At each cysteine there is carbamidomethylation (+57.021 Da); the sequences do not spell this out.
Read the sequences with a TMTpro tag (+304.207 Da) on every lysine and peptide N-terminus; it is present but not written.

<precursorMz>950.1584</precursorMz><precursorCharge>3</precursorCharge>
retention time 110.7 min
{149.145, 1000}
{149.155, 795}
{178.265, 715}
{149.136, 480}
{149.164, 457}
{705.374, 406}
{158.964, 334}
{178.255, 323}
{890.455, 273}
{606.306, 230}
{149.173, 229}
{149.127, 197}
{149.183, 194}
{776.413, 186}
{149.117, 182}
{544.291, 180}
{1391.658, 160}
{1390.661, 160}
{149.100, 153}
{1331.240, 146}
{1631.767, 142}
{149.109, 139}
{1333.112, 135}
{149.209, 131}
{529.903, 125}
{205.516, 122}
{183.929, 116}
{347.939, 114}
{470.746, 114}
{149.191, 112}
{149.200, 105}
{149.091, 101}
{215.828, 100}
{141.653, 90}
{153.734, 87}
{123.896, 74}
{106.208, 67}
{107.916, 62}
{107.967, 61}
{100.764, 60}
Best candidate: DDAVANLTQLIGEAEELHTYSVR - 60% / something unlisted - 40%
Neutral mass: 2847.453 Da
Assigned peaks: b3 = 606.306, b4 = 705.374, b5 = 776.413, b6 = 890.455, y12 = 1390.661, y12 13C = 1391.658

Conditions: Sample: Mus musculus. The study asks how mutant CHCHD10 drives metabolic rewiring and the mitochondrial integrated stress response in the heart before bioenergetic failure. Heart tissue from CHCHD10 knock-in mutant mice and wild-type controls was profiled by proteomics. Conditions of this sample: material: heart. Protein cleavage by trypsin. MS2 spectra: HCD, acquired on Orbitrap Fusion Lumos.